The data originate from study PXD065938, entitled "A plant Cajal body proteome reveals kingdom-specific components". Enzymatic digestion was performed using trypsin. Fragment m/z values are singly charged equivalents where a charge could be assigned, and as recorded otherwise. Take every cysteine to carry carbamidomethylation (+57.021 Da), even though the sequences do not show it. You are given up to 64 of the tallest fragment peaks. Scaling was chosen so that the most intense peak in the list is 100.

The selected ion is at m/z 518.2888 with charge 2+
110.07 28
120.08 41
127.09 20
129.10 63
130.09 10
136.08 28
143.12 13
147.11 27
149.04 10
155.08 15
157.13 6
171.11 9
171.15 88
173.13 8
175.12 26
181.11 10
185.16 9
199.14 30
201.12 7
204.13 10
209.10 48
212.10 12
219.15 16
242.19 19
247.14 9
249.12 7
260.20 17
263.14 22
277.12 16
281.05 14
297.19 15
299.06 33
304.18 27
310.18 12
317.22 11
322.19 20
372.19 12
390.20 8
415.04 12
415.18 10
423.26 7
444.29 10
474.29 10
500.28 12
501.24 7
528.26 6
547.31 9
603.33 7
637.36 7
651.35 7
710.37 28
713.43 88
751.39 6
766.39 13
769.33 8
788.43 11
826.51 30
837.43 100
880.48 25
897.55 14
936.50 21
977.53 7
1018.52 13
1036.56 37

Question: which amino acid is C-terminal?
Lysine [K].

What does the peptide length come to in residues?
It has 9 residues.

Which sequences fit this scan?
VVAEDVLYK
Estimated probability: 0.99

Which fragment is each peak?
y1 (147.11); y2 (310.18); y3 (423.26); y5 (637.36); y6 (766.39); y7 (837.43); y8 (936.50); b2 (199.14); y1-18 (129.10); y1-17 (130.09); a2 (171.15); a3 (242.19); int(VAED) (415.18); Y immonium (136.08)

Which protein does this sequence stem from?
ER membrane protein complex subunit 1 (LOC104234051, A0A1U7X4Q3, Nicotiana sylvestris), residues 695 to 703; number of other genes with the same peptide: 2.